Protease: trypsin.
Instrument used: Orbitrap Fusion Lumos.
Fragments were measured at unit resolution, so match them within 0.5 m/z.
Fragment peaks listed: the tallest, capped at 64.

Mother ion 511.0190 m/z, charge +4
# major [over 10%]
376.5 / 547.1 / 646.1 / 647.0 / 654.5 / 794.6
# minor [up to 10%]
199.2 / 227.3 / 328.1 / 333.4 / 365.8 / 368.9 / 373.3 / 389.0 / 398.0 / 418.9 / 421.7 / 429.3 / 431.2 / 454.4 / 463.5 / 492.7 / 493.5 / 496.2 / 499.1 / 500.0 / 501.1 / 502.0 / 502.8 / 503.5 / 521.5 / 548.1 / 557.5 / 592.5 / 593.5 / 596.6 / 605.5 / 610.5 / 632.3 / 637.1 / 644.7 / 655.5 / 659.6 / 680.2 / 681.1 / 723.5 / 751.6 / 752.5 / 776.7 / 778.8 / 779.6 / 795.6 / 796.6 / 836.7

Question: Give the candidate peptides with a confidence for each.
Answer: TPHESMASRPPVPPAIPEK [high, 99%]

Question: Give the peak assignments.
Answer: 646.1 (b12^2+), 376.5 (y7^2+), 654.5 (y6), 398.0 (b11^3+), 680.2 (y13^2+), 655.5 (y6 isotope), 751.6 (y7), 752.5 (y7 isotope), 499.1 (b9^2+)